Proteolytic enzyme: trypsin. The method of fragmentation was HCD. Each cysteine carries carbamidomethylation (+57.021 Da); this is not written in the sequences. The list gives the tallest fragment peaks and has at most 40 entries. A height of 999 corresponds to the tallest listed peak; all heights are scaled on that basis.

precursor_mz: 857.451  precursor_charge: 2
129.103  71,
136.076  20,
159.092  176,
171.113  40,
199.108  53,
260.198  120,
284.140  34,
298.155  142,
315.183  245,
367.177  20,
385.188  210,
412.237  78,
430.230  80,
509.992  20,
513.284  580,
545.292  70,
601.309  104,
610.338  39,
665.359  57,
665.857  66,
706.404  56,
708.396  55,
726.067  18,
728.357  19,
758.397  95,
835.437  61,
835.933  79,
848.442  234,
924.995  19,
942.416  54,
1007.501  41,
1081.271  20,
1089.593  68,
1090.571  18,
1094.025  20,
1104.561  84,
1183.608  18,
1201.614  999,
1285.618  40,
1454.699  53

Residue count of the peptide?
15 residues.

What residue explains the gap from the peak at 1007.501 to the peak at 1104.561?
Taking the difference yields 97.060, in agreement with proline (P), residue mass 97.053.

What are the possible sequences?
TPWKPPPSDLYGDLK
Certainty: 99%
Other candidates: none

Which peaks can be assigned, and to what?
129.103 y1-18 | 136.076 imm(Y) | 159.092 imm(W) | 171.113 a2 | 199.108 b2 | 260.198 y2 | 284.140 int PW | 315.183 int WK | 367.177 b3-18 | 385.188 b3 | 412.237 int PWK | 513.284 b4 | 601.309 y11^2+ | 610.338 b5 | 665.359 y12^2+ | 665.857 y12^2+ M+1 | 708.396 y6 | 758.397 y13^2+ | 848.442 p-18^2+ | 1007.501 y9 | 1104.561 y10 | 1183.608 y11-18 | 1201.614 y11 | 1454.699 b13